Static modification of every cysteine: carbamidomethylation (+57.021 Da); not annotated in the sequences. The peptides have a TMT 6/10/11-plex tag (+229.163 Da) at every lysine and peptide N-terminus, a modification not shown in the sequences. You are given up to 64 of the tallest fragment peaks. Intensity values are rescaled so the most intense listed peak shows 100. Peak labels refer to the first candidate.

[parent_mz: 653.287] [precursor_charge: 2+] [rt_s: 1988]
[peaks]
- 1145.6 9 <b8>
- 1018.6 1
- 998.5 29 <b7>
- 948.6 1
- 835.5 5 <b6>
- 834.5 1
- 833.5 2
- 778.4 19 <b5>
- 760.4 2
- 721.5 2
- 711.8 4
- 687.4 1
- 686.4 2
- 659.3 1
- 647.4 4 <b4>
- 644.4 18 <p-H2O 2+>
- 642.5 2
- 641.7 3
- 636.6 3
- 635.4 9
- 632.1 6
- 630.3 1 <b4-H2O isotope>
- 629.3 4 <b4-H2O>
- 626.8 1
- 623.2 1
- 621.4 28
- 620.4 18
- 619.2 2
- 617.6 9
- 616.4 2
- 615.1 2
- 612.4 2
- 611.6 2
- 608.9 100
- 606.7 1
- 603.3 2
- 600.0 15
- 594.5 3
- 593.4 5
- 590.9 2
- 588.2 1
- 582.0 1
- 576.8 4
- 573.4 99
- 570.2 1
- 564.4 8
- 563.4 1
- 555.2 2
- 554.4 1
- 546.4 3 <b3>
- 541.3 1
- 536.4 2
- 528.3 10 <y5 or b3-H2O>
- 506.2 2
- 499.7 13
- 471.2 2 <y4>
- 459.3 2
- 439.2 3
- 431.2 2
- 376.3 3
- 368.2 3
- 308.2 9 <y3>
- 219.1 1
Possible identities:
  DNSTMGYM[Oxidation]AA (confidence 0.99)
Modified residues: oxidation on M8 | Molecular formula: C50[13C]4H85N12[15N]O20S2 | Share of listed intensity explained: 23% | Bonds covered: 6 of 9 | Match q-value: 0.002 | Protein match: Heat shock protein HSP 90-alpha (HSP90AA1, P07900) | Taxon: Homo sapiens | Specificity: one end was not made by the enzyme | Order not shown by the fragments: D1-S3

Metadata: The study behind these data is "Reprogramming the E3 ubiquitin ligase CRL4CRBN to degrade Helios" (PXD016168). The sample was prepared from Homo sapiens. Experimental condition: run type: fraction series; strain: Jurkat; material: cells; health: T-cell acute lymphoblastic leukemia cell line; time: 4 hours; tmt channels: vehicle (DMSO) x3, ALV1 1 µM, ALV2 1 µM; fraction: 12. For digestion, trypsin was used. Spectra were recorded on Orbitrap Fusion Lumos using CID fragmentation. Fragment m/z values are accurate only to about 0.5.